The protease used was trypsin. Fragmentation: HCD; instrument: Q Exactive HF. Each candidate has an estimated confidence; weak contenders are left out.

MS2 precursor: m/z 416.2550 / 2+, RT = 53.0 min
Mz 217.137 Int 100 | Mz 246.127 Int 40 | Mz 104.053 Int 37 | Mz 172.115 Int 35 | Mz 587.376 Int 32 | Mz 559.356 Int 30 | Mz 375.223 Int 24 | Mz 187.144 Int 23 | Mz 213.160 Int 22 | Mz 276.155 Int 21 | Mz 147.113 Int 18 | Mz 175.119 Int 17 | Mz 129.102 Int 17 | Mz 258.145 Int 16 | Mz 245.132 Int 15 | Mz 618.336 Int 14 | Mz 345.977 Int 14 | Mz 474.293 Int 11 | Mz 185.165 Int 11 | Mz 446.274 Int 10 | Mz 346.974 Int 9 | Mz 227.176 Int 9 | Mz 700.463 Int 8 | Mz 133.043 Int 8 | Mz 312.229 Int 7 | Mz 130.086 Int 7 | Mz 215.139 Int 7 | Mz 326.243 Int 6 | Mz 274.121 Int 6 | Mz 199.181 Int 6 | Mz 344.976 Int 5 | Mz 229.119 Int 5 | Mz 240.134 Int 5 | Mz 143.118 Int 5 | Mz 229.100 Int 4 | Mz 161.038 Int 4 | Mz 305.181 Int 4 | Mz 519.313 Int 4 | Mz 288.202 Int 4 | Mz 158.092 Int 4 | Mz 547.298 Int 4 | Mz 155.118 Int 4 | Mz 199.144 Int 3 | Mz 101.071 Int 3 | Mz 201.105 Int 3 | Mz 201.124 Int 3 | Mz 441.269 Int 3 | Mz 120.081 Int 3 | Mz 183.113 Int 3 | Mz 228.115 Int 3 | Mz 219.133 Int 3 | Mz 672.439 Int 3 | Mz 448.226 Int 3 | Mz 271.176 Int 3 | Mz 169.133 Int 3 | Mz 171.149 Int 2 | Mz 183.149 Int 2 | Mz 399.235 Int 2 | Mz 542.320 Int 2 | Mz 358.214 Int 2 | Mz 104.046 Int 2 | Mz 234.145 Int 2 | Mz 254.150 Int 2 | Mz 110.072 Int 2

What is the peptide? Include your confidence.
MILVVEK
Assignment confidence: 0.99

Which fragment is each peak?
a2+ at 217.137, immonium M at 104.053, y5+ at 587.376, y3+ at 375.223, internal-LV at 213.160, y2+ at 276.155, y1+ at 147.113, y1-H2O+ at 129.102, y2-H2O+ at 258.145, b2+ at 245.132, y4+ at 474.293, internal-LV-CO at 185.165, internal-IL at 227.176, y6+ at 700.463, internal-LVV at 312.229, y1-NH3+ at 130.086, internal-ILV at 326.243, internal-IL-CO at 199.181, internal-VE at 229.119, internal-VV at 199.144, internal-VE-CO at 201.124, internal-LVVE at 441.269, internal-VV-CO at 171.149, b3+ at 358.214

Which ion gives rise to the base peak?
m/z 217.137 represents a2+, namely the first 2 residues (MI), charge 1+, minus CO.

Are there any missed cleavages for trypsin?
None.

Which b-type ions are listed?
b2 and b3.

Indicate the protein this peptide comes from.
Dynein-1-alpha heavy chain, flagellar inner arm I1 complex (DHC1, Q9SMH3), residues 370 to 376; it is shared, with other genes numbering 1.